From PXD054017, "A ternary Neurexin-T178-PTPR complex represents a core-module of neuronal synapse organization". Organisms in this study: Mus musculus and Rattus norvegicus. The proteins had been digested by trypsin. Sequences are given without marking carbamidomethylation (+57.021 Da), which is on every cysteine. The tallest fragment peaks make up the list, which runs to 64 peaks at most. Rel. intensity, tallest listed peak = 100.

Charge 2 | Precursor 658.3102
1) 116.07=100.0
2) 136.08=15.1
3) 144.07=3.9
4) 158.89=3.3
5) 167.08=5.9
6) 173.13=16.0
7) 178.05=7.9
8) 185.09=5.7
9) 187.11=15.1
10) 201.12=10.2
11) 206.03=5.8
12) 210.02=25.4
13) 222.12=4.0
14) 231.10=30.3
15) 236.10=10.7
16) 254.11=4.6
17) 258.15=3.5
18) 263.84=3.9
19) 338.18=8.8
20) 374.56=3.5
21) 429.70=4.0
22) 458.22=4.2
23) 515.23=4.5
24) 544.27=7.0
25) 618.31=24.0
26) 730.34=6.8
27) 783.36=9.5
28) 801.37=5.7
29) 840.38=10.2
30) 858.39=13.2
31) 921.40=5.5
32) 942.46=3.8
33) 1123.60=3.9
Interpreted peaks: {"y1+ +P": 116.07, "y2+ +A": 187.11, "y5+ +PSS": 458.22, "b2+ +SL": 201.12, "b6+": 544.27, "b8+ +GE": 730.34, "b9+ +A": 801.37, "b10+ +G": 858.39, "b9-H2O+": 783.36, "b10-H2O+": 840.38, "a2+": 173.13, "PS-H2O internal": 167.08, "PS internal": 185.09}
Putative peptide: SLGGQTGEAGPSSAP
Reliability: 0.99
Lower-ranked matches: nothing close
Modifications: none
Chemical formula: C53H86N16O23
Calculated monoisotopic mass: 1314.6052 Da
Error: +0.5 ppm
Cleavages seen: 7 of 14
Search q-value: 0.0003
Protein: Copine-7 (Cpne7, H1UBN0)
Position in protein: 542-556
Measured neutral mass: 1314.606 Da